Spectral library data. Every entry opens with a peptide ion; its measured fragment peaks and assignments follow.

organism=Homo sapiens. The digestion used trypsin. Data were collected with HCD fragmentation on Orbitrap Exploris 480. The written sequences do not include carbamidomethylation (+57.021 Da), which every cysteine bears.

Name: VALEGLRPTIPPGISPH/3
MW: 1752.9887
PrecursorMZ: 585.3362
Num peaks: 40
110.07 87 immonium H
120.08 103
129.10 54
136.08 51
143.12 345 a2
156.08 246 y1
171.11 396 b2
235.12 122 y2-H2O
243.13 51 internal LE
253.13 437 y2
284.20 74 b3
304.16 206 y6++
340.16 135 y3
352.69 999 y7++
452.25 96 b5-H2O
510.27 66 y5
549.30 65 internal PPGISP
607.32 461 y6
638.40 58
646.36 77
671.39 199 y13++
704.37 451 y7
735.91 269 y14++
739.44 54 b7
767.44 116
792.45 391 y15++
819.46 50 y16-NH3++
827.96 211 y16++
852.53 50
880.52 209
919.53 55 b9-H2O
937.54 119 b9
951.56 93
1006.60 74
1022.63 293 a10
1050.63 428 b10
1218.68 79
1244.74 71 b12
1331.77 116
1402.79 69
Certainty: very strong, 99%

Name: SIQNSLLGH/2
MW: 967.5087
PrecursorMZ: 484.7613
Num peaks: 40
110.07 126 immonium H
120.08 90
129.10 108
136.08 57
156.08 193 y1
173.13 999 a2
175.12 51
199.18 31
201.12 213 b2
209.14 45
213.10 285 y2
226.08 40
237.13 52
243.11 34 internal QN
315.17 41 internal NSL
326.18 205 y3
329.18 53 b3
366.19 32
375.70 180 y7-H2O++
384.20 33
384.70 37 y7++
398.21 36
426.20 57 b4-NH3
439.27 60 y4
501.24 31
526.30 110 y5
570.26 35
588.35 35
600.39 32
607.30 33
640.34 211 y6
694.39 47
721.38 58
734.35 34
750.39 93 y7-H2O
751.37 308 y7-NH3
756.41 47
768.40 215 y7
836.40 61
869.45 34
Certainty: very strong, 99%

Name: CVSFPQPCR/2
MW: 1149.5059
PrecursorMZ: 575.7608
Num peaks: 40
110.07 48
120.08 142 immonium F
127.09 48
129.10 82
133.04 143 a1
136.08 82
141.10 47
147.11 55
161.09 66
169.10 48
171.15 49
175.12 89 y1
215.08 47
227.67 54
232.11 840 a2
260.11 280 b2
262.15 47
272.17 69
329.12 192
341.22 219
344.69 96
347.14 172 b3
415.18 69 y3-NH3
432.20 161 y3
438.23 53
476.19 58 b4-H2O
521.94 53
522.27 48
560.26 54 y4
649.33 45
657.31 826 y5
688.37 102
782.41 116
790.34 99
804.38 173 y6
805.41 100
861.39 54
891.41 999 y7
951.53 49
962.44 50
Certainty: very strong, 99%